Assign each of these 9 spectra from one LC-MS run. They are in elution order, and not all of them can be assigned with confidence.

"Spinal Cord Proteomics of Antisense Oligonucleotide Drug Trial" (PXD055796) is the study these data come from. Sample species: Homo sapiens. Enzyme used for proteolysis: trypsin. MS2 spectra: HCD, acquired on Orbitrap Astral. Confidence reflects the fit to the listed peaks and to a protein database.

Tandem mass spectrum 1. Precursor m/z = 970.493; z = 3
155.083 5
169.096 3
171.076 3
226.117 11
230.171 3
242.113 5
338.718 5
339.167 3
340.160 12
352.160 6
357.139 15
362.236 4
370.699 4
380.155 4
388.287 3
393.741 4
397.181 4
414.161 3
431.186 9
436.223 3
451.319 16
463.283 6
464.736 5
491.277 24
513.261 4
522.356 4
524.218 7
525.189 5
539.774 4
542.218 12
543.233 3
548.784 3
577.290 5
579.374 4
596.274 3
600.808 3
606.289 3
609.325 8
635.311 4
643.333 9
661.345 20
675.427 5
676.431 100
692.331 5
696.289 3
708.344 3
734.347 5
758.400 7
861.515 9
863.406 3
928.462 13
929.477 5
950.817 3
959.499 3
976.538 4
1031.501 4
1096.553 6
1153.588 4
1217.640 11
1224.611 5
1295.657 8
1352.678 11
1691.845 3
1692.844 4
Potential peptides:
1. (+304.21)-HPDVEVDGFSELRWDDQQK(+304.21) via the M+1 peak - 55%
Peak annotations:
y1: 451.319
b6²⁺: 491.277
b7-H2O²⁺: 539.774
b7²⁺: 548.784
b8²⁺: 577.290
y2: 579.374
b7: 1096.553
b8: 1153.588

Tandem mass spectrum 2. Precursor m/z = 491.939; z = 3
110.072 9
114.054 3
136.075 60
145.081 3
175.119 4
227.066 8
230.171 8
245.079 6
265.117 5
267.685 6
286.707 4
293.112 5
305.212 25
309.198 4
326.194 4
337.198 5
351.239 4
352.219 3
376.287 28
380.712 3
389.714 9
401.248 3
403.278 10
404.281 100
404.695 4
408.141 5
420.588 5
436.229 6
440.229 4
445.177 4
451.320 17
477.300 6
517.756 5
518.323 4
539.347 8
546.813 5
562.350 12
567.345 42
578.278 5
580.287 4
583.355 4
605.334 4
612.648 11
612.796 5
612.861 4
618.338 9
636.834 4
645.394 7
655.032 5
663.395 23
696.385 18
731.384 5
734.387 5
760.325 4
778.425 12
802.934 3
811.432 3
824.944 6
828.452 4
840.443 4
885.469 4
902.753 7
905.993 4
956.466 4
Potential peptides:
1. (+304.21)-VYEDET(-18.01)K(+304.21) - 65%
2. (+304.21)-VYEDE(-18.01)TK(+304.21) - 25%
Positional isomers that this scan does not fully resolve.
Peak annotations (first sequence):
imm. Y: 136.075
int(ED-H2O): 227.066
int(ED): 245.079
int(YE-CO): 265.117
y2²⁺: 267.685
int(YE): 293.112
cleaved tag: 305.212
a1: 376.287
y4-H2O²⁺: 380.712
y4²⁺: 389.714
b1: 404.281
int(YED): 408.141
y1: 451.320
a2: 539.347
b2: 567.345
y3-H2O: 645.394
y3: 663.395
b3: 696.385
y4: 778.425

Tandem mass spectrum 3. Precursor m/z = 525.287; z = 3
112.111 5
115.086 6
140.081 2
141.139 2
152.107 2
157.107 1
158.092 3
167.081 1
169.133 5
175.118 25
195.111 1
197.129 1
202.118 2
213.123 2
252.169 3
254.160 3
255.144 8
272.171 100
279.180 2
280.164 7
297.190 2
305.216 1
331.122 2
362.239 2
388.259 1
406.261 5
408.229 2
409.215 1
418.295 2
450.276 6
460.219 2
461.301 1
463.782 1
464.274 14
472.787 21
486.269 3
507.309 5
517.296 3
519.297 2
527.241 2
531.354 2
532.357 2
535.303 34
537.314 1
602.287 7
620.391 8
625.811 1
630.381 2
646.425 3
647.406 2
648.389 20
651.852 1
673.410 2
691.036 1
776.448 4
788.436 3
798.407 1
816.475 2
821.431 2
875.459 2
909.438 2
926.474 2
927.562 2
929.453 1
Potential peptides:
1. (+304.21)-TELQT(-18.01)ITNDPR - 85%
Chemical formula: C61[13C]7H113N17[15N]2O23; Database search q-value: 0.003; Residues the ladder does not order: T5-I6, T7-D9
Peak annotations:
y1-H2O: 157.107
y1-NH3: 158.092
int(T(-18.01)I-CO): 169.133
y1: 175.118
int(T(-18.01)I): 197.129
y2-H2O: 254.160
y2-NH3: 255.144
y2: 272.171
cleaved tag: 305.216
int(TND): 331.122
b1: 406.261
a2: 507.309
b2-H2O: 517.296
b2: 535.303
y5: 602.287
a3: 620.391
b3-H2O: 630.381
b3: 648.389
b4: 776.448
y7: 798.407
y8-NH3: 909.438
y8: 926.474

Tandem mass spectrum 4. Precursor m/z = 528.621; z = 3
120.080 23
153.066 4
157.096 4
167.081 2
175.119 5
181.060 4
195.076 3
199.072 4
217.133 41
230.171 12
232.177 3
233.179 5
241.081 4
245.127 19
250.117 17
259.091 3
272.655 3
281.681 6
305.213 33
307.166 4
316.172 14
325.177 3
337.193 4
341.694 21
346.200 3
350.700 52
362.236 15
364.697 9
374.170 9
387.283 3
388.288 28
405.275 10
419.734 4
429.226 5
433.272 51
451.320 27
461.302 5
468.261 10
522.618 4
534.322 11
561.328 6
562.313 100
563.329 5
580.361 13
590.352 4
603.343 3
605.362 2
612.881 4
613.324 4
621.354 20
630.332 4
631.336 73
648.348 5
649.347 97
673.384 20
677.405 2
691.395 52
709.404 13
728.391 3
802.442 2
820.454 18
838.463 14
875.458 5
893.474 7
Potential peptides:
1. (+304.21)-GAESPFE(-18.01)EK(+304.21) - 90%
Chemical formula: C59[13C]14H112N12[15N]4O22; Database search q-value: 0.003; Residues the ladder does not order: none
Peak annotations:
imm. F: 120.080
int(PF-CO): 217.133
int(E(-18.01)E): 241.081
int(PF): 245.127
y2-H2O²⁺: 281.681
cleaved tag: 305.213
y3-H2O²⁺: 337.193
y3²⁺: 346.200
b1: 362.236
a2: 405.275
y4²⁺: 419.734
b2: 433.272
y1: 451.320
y5²⁺: 468.261
prec-H2O³⁺: 522.618
a3: 534.322
b3: 562.313
y2-NH3: 563.329
y2: 580.361
a4: 621.354
b4-H2O: 631.336
b4: 649.347
y3-H2O: 673.384
y3: 691.395
b5-H2O: 728.391
y4-H2O: 820.454
y4: 838.463
b6-H2O: 875.458
b6: 893.474

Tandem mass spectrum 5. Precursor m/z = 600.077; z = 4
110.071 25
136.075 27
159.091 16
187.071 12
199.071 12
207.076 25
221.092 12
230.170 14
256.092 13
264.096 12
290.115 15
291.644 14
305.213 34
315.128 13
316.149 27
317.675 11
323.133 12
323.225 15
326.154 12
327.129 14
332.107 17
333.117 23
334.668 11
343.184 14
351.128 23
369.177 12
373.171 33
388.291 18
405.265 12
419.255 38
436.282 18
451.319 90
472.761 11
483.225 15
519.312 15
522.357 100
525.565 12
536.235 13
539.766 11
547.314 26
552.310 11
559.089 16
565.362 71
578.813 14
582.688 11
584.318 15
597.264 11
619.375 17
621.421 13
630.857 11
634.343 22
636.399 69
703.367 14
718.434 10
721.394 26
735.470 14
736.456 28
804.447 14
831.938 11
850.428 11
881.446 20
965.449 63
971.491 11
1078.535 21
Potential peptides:
1. (+304.21)-NQSSEDILRDAQ(+0.98)VANK(+304.21) - 80%
2. (+304.21)-NQSSEDILRDAQVANK(+304.21) via the M+1 peak - 10%
The 1 Da shift has two readings: isotope or deamidation.
Peak annotations (first sequence):
cleaved tag: 305.213
int(SED): 332.107
b1: 419.255
y1: 451.319
a2: 519.312
b2: 547.314
y2: 565.362
y3-NH3: 619.375
b3: 634.343
y3: 636.399
b4-H2O: 703.367
y4-NH3: 718.434
b4: 721.394
y4: 735.470
b5: 850.428
b13²⁺: 881.446
b6: 965.449
b7: 1078.535

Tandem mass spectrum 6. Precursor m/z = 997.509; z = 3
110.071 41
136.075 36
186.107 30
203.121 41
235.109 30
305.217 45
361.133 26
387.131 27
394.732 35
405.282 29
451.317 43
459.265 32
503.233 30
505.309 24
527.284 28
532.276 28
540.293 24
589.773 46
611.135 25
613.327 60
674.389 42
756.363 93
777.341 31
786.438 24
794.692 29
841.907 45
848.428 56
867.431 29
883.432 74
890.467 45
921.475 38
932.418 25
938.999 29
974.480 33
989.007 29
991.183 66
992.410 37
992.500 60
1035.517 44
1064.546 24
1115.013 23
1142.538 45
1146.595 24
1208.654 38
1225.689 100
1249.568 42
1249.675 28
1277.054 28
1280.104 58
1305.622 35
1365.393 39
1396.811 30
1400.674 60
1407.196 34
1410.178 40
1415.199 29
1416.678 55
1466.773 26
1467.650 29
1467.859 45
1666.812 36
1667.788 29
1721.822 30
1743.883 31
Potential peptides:
1. (+304.21)-EK(+304.21)EDDVPQFTSAGENFDK(+304.21) and a sodium ion in place of a proton (+21.982 Da), position not fixed by the fragments - 40%
Peak annotations:
y1: 451.317
b5²⁺: 613.327
y13²⁺: 883.432
b10-H2O²⁺: 890.467

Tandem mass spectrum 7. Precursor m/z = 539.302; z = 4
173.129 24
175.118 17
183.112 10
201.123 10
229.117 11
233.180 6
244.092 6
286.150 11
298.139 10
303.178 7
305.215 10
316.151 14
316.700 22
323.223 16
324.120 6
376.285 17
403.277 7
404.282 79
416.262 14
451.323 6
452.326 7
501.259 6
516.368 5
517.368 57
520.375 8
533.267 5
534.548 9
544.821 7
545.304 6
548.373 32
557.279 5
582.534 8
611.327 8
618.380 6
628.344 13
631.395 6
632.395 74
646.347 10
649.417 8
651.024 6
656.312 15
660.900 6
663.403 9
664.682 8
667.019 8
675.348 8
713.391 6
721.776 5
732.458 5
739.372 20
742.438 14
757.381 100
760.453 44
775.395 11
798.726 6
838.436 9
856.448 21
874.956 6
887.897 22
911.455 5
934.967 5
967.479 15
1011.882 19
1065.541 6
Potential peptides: none found

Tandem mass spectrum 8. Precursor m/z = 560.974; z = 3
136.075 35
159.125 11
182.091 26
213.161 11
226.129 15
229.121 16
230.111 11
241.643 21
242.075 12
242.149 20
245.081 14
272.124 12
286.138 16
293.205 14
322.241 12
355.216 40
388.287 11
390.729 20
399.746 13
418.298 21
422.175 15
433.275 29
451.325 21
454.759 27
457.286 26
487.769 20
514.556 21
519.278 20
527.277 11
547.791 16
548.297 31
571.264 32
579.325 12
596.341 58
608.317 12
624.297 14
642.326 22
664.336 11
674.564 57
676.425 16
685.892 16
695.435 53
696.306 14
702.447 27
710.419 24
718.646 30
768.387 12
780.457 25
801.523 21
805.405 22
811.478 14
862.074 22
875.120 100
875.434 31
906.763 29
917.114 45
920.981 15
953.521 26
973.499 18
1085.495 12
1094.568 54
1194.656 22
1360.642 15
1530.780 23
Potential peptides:
1. (+304.21)-QYLAQEGVIDQI - 60%
Peak annotations:
imm. Y: 136.075
y2-H2O: 242.149
b1: 433.275
b2: 596.341
b4: 780.457
b7: 1094.568

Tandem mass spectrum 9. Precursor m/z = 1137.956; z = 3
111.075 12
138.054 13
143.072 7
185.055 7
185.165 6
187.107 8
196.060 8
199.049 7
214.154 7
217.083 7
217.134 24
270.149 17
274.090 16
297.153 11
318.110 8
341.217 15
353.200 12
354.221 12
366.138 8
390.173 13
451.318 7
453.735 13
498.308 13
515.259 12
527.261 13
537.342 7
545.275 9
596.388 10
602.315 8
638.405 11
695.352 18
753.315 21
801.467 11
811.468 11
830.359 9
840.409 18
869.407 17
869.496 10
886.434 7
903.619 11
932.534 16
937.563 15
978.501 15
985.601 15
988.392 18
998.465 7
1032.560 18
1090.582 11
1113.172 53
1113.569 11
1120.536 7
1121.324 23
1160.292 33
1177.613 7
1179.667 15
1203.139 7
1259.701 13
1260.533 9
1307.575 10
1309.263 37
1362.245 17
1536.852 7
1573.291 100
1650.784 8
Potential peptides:
1. (+304.21)-FYYQALSVAPQIGMPFNQLGTLAGSK(+304.21) via the M+2 peak - 60%
Peak annotations:
y1: 451.318
y7: 937.563
b6: 1090.582
b7: 1177.613
y12: 1536.852